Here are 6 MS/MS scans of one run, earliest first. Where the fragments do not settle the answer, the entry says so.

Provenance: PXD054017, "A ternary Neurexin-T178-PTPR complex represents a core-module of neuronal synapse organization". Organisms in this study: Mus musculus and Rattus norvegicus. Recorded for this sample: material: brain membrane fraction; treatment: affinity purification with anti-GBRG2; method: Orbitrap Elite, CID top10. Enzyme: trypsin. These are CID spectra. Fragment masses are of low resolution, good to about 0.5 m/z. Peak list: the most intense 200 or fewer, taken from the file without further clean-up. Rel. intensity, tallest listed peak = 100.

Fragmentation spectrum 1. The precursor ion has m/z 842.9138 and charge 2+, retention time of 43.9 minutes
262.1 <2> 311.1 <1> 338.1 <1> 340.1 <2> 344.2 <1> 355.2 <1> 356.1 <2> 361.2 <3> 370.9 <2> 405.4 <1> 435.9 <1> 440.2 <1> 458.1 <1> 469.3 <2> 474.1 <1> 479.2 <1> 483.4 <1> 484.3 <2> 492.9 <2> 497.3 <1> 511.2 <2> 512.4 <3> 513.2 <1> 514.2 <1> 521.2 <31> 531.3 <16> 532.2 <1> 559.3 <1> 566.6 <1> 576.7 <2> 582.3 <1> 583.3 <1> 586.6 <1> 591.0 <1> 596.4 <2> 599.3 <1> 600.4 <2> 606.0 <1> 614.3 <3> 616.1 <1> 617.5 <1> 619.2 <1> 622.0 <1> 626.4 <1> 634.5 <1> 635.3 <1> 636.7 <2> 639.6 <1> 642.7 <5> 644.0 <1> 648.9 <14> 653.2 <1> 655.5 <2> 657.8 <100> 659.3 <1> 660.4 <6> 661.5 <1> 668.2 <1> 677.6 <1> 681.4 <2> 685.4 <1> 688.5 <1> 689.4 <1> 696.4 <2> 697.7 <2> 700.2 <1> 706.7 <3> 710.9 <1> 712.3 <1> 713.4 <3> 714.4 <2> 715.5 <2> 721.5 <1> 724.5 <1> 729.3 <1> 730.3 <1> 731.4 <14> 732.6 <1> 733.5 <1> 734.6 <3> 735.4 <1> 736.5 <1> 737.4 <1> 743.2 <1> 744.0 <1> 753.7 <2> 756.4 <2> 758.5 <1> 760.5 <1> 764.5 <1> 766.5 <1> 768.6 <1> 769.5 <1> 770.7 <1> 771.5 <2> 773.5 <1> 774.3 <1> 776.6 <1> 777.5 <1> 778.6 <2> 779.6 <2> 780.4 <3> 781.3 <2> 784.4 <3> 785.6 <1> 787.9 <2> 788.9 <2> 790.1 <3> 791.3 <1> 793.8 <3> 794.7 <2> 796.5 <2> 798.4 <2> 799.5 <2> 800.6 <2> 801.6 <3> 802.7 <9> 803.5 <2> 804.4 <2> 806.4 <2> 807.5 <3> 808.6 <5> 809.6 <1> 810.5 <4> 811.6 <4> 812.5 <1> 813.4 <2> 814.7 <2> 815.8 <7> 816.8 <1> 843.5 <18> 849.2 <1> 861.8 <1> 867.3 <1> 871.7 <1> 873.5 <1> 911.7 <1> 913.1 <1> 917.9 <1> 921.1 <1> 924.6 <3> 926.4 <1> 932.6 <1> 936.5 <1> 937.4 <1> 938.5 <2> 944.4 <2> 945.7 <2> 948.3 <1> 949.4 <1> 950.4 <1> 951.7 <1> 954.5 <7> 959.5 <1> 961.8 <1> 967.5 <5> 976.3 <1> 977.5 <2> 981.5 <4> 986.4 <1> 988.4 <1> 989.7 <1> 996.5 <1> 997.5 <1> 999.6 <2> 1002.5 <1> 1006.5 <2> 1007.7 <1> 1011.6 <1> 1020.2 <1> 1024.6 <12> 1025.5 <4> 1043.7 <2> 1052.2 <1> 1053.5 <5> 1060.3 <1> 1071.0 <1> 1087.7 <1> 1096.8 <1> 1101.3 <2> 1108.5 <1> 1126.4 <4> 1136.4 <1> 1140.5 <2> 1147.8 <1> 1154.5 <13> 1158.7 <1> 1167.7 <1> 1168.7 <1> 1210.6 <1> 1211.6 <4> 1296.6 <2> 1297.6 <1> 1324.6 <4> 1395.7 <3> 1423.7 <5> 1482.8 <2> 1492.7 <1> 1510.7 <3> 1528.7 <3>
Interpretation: [Formyl]-GLGDSGEGPRAEGLVSR [0.85]
Bonds covered: 11 of 16; From protein: Aspartate beta-hydroxylase domain-containing protein 1 (Asphd1, Q2TA57)
Annotation: 262.1 [y2], 361.2 [y3], 521.2 [y10 2+], 531.3 [y5], 532.2 [y5 13C], 614.3 [y12 2+], 648.9 [y13-H2O 2+], 657.8 [y13 2+], 660.4 [y6], 661.5 [y6 13C], 713.4 [y7-H2O], 714.4 [y7-H2O 13C], 731.4 [y7], 780.4 [b9-H2O], 781.3 [b9-H2O 13C], 798.4 [b9], 954.5 [b10], 967.5 [y9-NH3], 1024.6 [y10-NH3], 1025.5 [b11], 1154.5 [b12], 1211.6 [b13], 1324.6 [b14], 1395.7 [a15], 1423.7 [b15], 1510.7 [b16]

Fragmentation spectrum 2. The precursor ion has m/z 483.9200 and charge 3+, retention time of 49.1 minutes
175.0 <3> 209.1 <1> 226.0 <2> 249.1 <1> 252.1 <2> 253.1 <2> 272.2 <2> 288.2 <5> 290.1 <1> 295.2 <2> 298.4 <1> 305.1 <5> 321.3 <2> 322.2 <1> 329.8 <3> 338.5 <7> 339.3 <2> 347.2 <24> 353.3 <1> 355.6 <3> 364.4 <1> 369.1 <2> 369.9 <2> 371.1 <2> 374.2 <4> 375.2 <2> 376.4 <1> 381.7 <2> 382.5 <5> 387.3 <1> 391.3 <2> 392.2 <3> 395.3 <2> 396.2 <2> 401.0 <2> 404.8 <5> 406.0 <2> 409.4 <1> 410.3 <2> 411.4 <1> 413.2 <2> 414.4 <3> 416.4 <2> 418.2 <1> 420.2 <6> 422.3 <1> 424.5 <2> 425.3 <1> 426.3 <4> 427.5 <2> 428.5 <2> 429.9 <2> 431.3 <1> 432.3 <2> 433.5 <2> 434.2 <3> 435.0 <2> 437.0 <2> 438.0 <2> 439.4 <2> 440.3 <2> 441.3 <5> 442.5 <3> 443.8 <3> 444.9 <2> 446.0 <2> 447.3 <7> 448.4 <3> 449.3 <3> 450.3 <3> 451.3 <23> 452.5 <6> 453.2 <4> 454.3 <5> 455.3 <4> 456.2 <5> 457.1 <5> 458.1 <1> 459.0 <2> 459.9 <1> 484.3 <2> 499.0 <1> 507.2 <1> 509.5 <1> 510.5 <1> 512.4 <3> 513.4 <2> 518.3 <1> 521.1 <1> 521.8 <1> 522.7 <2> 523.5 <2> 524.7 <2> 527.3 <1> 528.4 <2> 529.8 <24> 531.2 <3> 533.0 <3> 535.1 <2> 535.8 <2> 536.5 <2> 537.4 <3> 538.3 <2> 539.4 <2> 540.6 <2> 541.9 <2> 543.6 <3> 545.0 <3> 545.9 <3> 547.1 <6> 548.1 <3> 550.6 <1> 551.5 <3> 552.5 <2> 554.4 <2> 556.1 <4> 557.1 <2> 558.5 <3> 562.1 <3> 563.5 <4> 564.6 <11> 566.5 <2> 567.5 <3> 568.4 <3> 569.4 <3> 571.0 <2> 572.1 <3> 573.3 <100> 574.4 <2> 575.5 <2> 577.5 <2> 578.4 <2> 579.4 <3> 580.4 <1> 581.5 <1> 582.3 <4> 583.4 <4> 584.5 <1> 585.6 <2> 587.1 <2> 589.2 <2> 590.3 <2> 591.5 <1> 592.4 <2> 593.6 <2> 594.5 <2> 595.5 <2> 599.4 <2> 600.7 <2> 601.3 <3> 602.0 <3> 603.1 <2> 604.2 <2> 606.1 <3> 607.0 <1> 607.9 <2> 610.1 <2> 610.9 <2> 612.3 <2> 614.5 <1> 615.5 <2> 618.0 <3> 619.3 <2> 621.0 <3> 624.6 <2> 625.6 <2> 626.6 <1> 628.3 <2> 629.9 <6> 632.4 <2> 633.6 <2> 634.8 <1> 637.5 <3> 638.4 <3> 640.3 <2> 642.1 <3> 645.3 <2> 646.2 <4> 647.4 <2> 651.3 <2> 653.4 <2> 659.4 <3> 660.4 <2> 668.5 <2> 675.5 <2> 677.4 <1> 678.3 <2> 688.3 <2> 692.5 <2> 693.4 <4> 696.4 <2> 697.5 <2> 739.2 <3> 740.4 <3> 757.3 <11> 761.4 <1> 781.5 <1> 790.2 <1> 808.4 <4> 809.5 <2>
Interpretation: [Formyl]-YLSLHDNKYIR [0.90]
Bonds covered: 7 of 10
Annotation: 288.2 [y2], 305.1 [b2], 347.2 [y5 2+], 392.2 [b3], 451.3 [y3], 529.8 [y8 2+], 564.6 [y9-H2O 2+], 573.3 [y9 2+], 579.4 [y4], 580.4 [y4 13C], 693.4 [y5], 757.3 [b6], 808.4 [y6], 809.5 [y6 13C]

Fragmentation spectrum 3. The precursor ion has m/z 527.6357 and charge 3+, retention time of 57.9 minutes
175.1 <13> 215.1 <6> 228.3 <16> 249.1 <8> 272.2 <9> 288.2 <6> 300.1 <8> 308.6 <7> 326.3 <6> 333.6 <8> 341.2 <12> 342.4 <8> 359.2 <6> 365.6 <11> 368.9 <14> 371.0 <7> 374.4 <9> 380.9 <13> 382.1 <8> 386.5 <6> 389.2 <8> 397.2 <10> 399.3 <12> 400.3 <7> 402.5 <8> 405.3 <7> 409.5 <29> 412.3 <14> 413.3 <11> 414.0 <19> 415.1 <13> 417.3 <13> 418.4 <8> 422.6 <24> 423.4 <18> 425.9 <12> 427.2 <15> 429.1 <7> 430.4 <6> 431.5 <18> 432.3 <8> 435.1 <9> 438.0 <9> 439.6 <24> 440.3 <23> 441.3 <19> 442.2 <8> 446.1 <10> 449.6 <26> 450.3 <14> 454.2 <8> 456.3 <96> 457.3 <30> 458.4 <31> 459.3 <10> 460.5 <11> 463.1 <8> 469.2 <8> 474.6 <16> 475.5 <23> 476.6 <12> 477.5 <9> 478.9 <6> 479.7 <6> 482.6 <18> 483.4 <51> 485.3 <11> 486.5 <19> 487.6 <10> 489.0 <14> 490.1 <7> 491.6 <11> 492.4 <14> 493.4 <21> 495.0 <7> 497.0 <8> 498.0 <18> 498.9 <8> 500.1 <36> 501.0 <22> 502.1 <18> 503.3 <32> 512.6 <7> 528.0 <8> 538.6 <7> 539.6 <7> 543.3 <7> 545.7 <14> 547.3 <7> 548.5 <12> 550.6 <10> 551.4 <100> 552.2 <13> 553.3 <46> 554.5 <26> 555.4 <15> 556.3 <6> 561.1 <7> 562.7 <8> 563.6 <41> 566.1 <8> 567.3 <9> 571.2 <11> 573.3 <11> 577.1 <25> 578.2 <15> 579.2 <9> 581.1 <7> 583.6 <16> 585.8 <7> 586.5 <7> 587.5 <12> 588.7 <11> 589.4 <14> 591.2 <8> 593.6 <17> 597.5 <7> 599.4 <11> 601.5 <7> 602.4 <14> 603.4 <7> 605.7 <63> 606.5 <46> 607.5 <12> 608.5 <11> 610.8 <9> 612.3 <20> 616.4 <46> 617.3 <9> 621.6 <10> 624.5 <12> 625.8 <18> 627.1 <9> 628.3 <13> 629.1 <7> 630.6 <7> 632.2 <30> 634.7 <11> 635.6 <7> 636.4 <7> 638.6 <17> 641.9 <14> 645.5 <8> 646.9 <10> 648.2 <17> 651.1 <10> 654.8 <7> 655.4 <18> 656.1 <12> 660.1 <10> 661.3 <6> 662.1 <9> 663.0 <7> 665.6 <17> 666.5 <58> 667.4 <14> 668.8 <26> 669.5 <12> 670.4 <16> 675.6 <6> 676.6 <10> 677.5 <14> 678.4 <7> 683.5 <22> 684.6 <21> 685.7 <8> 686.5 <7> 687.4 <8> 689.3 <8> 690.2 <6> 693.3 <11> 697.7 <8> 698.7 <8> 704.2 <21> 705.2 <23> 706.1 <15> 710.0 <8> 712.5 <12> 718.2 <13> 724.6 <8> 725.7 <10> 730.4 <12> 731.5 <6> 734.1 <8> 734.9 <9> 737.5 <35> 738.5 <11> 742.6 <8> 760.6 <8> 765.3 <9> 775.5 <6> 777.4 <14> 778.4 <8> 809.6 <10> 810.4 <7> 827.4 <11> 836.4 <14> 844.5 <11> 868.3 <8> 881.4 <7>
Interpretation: [Formyl]-AKLVILANNC[Carbamidomethyl]PALR [0.80]
Annotation: 175.1 [y1], 288.2 [y2], 341.2 [b3 or y3-H2O], 359.2 [y3], 440.3 [b4], 456.3 [y4], 457.3 [y4 13C], 458.4 [y8 2+], 483.4 [b9 2+], 553.3 [b5], 563.6 [b10 2+], 616.4 [y5], 617.3 [y5 13C], 666.5 [b6], 667.4 [b6 13C], 730.4 [y6], 731.5 [y6 13C], 737.5 [b7], 738.5 [b7 13C], 844.5 [y7]

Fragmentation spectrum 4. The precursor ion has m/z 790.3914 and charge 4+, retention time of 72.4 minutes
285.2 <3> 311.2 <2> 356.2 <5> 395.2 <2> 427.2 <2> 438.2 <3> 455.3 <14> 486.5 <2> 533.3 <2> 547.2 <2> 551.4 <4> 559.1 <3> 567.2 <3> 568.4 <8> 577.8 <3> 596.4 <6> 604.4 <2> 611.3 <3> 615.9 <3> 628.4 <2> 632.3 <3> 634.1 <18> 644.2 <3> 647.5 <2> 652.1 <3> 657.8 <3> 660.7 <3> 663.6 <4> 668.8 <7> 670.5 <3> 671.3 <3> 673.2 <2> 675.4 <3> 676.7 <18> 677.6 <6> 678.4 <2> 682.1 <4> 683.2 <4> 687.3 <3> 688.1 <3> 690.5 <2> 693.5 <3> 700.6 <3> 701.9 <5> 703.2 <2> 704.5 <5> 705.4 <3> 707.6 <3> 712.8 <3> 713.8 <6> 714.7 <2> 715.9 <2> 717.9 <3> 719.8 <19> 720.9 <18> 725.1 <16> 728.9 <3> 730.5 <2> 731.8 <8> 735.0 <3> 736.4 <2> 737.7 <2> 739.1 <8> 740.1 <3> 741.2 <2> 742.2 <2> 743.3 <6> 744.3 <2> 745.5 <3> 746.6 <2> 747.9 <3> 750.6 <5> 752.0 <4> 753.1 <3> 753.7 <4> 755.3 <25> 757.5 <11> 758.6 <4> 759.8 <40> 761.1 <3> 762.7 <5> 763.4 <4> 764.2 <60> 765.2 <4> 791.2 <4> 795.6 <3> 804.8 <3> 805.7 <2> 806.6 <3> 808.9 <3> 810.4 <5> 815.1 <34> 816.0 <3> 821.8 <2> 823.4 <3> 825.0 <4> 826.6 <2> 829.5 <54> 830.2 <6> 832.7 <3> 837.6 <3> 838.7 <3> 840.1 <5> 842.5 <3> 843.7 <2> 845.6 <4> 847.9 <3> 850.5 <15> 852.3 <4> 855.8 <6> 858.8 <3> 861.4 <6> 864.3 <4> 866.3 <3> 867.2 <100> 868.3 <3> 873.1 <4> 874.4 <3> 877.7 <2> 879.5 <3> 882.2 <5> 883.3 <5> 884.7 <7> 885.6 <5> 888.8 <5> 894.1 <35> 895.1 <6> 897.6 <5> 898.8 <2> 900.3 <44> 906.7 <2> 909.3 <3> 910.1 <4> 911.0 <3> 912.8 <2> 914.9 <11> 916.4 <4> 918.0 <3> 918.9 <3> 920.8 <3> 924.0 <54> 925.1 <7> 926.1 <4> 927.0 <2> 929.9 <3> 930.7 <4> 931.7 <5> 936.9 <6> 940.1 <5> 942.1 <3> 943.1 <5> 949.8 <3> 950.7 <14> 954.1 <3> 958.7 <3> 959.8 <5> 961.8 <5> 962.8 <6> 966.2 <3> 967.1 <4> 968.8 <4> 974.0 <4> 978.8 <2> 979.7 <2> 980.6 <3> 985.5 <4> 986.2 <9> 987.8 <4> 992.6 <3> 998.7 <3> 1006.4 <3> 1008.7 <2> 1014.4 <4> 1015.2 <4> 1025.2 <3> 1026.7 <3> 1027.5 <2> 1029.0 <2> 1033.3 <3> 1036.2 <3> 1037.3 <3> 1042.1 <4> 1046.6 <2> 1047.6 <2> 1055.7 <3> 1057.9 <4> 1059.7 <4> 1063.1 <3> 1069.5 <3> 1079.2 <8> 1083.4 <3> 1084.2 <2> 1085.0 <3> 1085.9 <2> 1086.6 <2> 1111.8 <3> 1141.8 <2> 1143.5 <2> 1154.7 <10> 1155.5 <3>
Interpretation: no peptide assigned

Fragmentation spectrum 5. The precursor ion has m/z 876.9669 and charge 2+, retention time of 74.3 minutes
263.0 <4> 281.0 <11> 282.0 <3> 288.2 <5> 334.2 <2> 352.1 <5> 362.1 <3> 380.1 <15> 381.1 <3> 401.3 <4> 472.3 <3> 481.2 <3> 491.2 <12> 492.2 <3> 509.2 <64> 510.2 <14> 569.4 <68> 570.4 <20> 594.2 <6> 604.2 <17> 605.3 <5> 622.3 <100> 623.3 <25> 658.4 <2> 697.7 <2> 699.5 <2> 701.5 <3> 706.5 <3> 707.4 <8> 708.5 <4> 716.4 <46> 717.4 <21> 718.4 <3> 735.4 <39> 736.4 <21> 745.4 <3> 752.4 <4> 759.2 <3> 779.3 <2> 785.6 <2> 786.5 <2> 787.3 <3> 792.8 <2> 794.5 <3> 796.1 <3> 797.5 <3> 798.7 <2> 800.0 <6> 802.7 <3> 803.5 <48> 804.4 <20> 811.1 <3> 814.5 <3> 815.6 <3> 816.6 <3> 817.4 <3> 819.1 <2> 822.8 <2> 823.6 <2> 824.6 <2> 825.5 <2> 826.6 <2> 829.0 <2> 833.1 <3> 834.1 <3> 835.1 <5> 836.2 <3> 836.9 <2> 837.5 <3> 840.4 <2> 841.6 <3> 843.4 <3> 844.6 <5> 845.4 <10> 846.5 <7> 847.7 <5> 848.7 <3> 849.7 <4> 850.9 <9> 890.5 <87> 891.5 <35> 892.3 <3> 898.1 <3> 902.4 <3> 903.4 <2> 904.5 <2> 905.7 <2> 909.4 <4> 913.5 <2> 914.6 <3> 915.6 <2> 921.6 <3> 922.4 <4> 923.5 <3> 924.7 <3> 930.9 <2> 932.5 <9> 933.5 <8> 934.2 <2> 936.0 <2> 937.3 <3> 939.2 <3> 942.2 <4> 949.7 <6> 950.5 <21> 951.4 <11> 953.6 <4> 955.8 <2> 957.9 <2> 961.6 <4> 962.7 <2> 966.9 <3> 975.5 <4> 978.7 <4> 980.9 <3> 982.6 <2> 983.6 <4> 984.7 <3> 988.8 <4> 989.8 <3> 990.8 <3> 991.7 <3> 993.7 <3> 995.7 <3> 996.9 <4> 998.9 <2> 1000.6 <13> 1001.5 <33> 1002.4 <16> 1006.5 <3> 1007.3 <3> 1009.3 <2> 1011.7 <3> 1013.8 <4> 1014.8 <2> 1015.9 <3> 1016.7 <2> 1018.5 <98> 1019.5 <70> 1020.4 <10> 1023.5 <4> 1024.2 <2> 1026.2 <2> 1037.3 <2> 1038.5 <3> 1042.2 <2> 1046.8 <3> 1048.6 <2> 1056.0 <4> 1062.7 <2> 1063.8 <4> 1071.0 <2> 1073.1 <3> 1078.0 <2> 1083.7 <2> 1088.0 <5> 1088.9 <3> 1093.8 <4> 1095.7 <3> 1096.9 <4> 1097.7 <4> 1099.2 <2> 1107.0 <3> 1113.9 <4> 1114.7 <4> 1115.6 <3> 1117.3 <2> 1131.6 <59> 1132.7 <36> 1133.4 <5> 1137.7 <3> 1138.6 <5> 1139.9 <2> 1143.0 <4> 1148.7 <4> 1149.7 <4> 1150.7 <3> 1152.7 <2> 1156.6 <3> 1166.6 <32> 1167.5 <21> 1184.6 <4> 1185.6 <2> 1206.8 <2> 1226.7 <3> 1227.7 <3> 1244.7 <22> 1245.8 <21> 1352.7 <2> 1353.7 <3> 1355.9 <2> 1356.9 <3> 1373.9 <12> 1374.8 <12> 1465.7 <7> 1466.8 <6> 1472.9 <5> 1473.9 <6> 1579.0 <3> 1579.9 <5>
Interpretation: [Formyl]-HDVELLQSSFPAILR [0.85]
Bonds covered: 12 of 14
Annotation: 281.0 [b2], 288.2 [y2], 352.1 [a3], 362.1 [b3-H2O], 380.1 [b3], 381.1 [b3 13C], 401.3 [y3], 472.3 [y4], 481.2 [a4], 491.2 [b4-H2O], 492.2 [b4-H2O 13C], 509.2 [b4], 510.2 [b4 13C], 569.4 [y5], 570.4 [y5 13C], 594.2 [a5], 604.2 [b5-H2O], 605.3 [b5-H2O 13C], 622.3 [b5], 623.3 [b5 13C], 707.4 [a6], 716.4 [y6], 735.4 [b6], 736.4 [b6 13C], 786.5 [y7-NH3], 803.5 [y7], 804.4 [y7 13C], 845.4 [b7-H2O], 890.5 [y8], 891.5 [y8 13C], 932.5 [b8-H2O], 950.5 [b8], 951.4 [b8 13C], 1000.6 [y9-H2O], 1001.5 [y9-NH3], 1002.4 [y9-NH3 13C], 1018.5 [y9], 1019.5 [y9 13C], 1131.6 [y10], 1132.7 [y10 13C], 1166.6 [b10-H2O], 1184.6 [b10], 1185.6 [b10 13C], 1226.7 [y11-H2O], 1227.7 [y11-NH3], 1244.7 [y11], 1245.8 [y11 13C], 1373.9 [y12], 1374.8 [y12 13C], 1465.7 [b13], 1466.8 [b13 13C], 1472.9 [y13], 1473.9 [y13 13C]

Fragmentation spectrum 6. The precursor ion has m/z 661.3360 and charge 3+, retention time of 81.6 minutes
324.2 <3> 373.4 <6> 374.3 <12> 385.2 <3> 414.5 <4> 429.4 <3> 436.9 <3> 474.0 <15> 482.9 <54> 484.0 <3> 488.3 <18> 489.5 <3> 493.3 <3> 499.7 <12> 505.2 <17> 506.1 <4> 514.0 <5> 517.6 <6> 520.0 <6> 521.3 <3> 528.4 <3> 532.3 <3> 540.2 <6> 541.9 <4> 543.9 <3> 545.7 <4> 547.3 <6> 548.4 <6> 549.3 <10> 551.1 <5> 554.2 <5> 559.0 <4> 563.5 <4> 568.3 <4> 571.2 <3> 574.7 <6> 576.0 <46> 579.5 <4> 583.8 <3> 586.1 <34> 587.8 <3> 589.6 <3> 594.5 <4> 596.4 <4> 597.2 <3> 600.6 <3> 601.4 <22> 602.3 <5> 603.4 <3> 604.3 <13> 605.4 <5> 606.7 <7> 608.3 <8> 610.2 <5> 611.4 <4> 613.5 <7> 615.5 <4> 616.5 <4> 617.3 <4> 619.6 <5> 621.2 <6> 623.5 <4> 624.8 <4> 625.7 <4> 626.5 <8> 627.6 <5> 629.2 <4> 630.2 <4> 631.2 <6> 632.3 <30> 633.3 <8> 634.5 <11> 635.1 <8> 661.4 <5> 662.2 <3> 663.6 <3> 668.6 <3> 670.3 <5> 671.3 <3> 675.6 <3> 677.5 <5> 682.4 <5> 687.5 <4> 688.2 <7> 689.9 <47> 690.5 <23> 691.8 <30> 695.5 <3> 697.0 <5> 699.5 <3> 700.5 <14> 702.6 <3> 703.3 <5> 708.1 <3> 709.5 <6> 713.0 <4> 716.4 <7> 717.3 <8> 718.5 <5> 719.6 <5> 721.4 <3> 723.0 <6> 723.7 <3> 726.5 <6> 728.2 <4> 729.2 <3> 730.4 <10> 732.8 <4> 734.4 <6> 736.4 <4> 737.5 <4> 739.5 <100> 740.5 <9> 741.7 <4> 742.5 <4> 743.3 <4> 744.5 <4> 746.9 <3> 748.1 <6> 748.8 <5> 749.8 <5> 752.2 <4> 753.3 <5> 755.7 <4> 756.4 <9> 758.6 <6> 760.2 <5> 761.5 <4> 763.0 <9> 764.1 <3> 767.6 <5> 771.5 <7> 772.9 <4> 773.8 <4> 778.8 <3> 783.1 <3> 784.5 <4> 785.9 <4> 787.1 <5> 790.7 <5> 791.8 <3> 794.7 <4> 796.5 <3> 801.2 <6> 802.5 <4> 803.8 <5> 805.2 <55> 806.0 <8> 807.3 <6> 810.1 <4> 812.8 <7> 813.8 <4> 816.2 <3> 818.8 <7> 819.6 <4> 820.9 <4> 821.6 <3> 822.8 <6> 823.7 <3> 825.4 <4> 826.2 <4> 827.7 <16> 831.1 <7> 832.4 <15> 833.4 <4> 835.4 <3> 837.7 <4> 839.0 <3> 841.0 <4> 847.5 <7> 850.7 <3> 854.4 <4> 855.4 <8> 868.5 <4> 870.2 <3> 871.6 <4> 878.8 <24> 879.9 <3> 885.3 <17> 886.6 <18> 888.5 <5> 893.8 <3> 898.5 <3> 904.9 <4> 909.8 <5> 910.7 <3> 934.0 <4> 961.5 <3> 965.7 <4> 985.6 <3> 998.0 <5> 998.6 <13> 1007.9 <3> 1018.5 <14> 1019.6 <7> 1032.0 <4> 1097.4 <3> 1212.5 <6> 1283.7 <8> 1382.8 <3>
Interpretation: [Formyl]-VVFMVDLWHPNVAAAER [0.85]
Bonds covered: 8 of 16
Annotation: 374.3 [b3], 482.9 [y9 2+], 505.2 [b4], 506.1 [b4 13C], 576.0 [y10 2+], 586.1 [y15 3+], 604.3 [b5], 605.4 [b5 13C], 632.3 [y11 2+], 689.9 [y12 2+], 730.4 [y7], 739.5 [y13 2+], 805.2 [y14 2+], 832.4 [b7], 833.4 [b7 13C], 878.8 [y15 2+], 1018.5 [b8], 1019.6 [b8 13C]